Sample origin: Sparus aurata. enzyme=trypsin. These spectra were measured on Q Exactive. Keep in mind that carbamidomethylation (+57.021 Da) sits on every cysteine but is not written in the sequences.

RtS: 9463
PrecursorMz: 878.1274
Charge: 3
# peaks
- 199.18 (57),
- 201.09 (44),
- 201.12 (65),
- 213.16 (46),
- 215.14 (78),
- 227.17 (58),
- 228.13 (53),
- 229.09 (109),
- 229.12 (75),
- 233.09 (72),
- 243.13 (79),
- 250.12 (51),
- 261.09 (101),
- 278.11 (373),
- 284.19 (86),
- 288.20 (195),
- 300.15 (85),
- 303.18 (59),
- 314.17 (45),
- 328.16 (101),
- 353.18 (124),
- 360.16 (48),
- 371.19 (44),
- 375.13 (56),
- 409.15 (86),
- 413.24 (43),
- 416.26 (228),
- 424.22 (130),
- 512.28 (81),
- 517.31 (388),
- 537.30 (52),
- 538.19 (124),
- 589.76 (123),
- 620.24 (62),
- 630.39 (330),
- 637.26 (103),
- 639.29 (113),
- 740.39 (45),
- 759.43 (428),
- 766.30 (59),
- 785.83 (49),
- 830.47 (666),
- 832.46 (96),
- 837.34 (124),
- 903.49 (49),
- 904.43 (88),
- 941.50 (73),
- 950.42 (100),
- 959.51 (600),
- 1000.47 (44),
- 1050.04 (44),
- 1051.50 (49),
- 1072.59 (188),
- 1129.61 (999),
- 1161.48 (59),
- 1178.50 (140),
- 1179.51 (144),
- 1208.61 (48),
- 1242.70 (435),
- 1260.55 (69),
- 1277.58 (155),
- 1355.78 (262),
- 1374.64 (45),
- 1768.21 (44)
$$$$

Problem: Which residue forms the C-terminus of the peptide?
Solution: R, that is, arginine.

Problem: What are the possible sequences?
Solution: YNMEVEALNNVLLGLEAELTQLR 0.99

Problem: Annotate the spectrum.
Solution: 199.18 -> internal LL-CO, 201.09 -> internal EA, 201.12 -> internal EV-CO, 213.16 -> internal VL, 215.14 -> internal LT, 227.17 -> internal LL, 228.13 -> internal LN, 229.09 -> internal NN, 229.12 -> internal EV, 243.13 -> internal LE, 250.12 -> a2, 261.09 -> b2-NH3, 278.11 -> b2, 284.19 -> internal LLG, 288.20 -> y2, 300.15 -> internal VEA, 314.17 -> internal EAL, 328.16 -> internal NNV, 360.16 -> internal MEV, 371.19 -> internal GLEA, 375.13 -> internal NME, 409.15 -> b3, 413.24 -> internal VEAL, 416.26 -> y3, 517.31 -> y4, 538.19 -> b4, 620.24 -> b5-NH3, 630.39 -> y5, 637.26 -> b5, 759.43 -> y6, 766.30 -> b6, 830.47 -> y7, 837.34 -> b7, 941.50 -> y8-H2O, 950.42 -> b8, 959.51 -> y8, 1072.59 -> y9, 1129.61 -> y10, 1161.48 -> b10-NH3, 1178.50 -> b10, 1179.51 -> b10+i, 1242.70 -> y11, 1260.55 -> b11-NH3, 1277.58 -> b11, 1355.78 -> y12

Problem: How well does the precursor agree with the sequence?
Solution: Calc. m/z 878.1265, error +1.0 ppm.